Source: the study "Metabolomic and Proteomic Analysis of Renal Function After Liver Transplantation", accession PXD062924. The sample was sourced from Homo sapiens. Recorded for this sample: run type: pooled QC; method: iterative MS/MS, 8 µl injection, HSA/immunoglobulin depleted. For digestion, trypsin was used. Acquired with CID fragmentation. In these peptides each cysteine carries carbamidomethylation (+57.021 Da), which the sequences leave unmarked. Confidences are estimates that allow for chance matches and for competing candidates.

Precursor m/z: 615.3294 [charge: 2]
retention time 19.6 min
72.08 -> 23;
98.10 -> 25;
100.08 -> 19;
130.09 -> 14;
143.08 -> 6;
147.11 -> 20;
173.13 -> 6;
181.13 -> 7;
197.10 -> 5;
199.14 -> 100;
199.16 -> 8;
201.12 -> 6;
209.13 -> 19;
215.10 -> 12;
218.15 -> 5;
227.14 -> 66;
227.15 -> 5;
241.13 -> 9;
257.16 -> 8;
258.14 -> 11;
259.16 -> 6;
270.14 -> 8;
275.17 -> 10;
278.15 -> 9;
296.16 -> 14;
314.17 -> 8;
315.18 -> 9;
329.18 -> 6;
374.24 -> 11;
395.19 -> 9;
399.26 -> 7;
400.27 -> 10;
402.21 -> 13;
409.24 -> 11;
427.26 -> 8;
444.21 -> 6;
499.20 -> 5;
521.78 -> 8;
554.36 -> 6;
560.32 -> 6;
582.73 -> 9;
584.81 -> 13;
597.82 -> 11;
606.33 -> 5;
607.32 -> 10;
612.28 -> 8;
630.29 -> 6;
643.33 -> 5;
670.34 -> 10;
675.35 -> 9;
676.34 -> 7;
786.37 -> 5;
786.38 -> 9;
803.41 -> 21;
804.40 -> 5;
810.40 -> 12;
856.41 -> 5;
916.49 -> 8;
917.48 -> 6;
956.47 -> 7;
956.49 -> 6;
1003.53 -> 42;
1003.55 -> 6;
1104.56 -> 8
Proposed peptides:
1. [Delta:H(2)C(2)]-VTSIQDWVQK (prob. 0.85)
2. another sequence or form (prob. 0.15)
Mods: an acetaldehyde adduct on the N-terminus
Theoretical neutral mass: 1228.6452 Da
Mass error: -0.8 ppm
Explained intensity: 65%
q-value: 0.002
Source protein: Haptoglobin (HP, P00738)
Position in protein: 392-401
Protein's organism: Homo sapiens
Neutral mass: 1228.644 Da
Stretches of unproven order: none
Annotation: 72.08 = immonium V, 98.10 = a1, 130.09 = y1-NH3, 147.11 = y1, 199.14 = a2, 209.13 = b2-H2O, 227.14 = b2, 257.16 = y2-H2O, 258.14 = y2-NH3, 275.17 = y2, 296.16 = b3-H2O, 314.17 = b3, 329.18 = int SIQ, 374.24 = y3, 399.26 = a4, 402.21 = y6 2+, 409.24 = b4-H2O, 427.26 = b4, 444.21 = int SIQD, 560.32 = y4, 606.33 = p-H2O 2+, 670.34 = b6, 675.35 = y5, 786.38 = y6-NH3, 803.41 = y6, 856.41 = b7, 916.49 = y7, 1003.53 = y8, 1104.56 = y9